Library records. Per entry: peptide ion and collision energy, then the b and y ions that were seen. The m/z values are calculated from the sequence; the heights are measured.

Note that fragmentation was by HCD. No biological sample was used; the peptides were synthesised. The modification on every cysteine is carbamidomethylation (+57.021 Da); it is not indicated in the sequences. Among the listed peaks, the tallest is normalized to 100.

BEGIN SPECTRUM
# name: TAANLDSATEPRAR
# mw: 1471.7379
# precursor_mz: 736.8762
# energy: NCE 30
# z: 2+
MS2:
(173.092,16%) [b2]; (175.119,15%) [y1]; (244.129,8%) [b3]; (246.156,3%) [y2]
(358.172,10%) [b4]; (444.238,100%) [y8++]; (471.256,7%) [b5]; (499.310,56%) [y4]
(558.294,11%) [y10++]; (586.283,11%) [b6]; (615.315,10%) [y11++]; (650.834,21%) [y12++]
(673.315,3%) [b7]; (686.352,4%) [y13++]; (729.400,10%) [y6]; (800.437,4%) [y7]
(887.469,32%) [y8]; (974.443,4%) [b10]; (1002.496,13%) [y9]; (1115.580,4%) [y10]
END SPECTRUM

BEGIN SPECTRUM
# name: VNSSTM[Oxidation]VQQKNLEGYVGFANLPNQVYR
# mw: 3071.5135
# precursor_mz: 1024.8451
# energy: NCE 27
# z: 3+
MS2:
(175.119,17%) [y1]; (214.119,9%) [b2]; (338.182,12%) [y2]; (437.251,7%) [y3]
(445.248,9%) [y7++]; (617.298,6%) [b11++]; (636.266,6%) [b6]; (735.334,11%) [b7]
(766.872,9%) [b14++]; (770.899,29%) [y13++]; (776.405,100%) [y6]; (848.404,20%) [b15++]
(863.393,9%) [b8]; (889.489,16%) [y7]; (926.449,6%) [b17++]; (977.495,18%) [y17++]
(991.451,9%) [b9]; (1003.532,58%) [y8]; (1074.569,30%) [y9]; (1149.065,15%) [b21++]
(1221.637,14%) [y10]; (1278.659,79%) [y11]; (1377.727,20%) [y12]
END SPECTRUM

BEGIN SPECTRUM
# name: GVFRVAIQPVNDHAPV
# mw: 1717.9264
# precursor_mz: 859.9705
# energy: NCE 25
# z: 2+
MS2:
(215.139,8%) [y2]; (286.176,3%) [y3]; (423.235,2%) [y4]; (460.267,1%) [b4]
(538.262,1%) [y5]; (630.372,1%) [b6]; (652.305,1%) [y6]; (708.391,1%) [y13++]
(717.386,32%) [b13++]; (743.456,4%) [b7]; (752.905,100%) [b14++]; (781.926,1%) [y14++]
(801.431,3%) [b15++]; (848.426,8%) [y8]; (871.515,16%) [b8]; (976.485,2%) [y9]
(1067.636,3%) [b10]; (1160.606,1%) [y11]; (1181.679,2%) [b11]; (1296.706,5%) [b12]
(1433.765,2%) [b13]; (1504.802,3%) [b14]
END SPECTRUM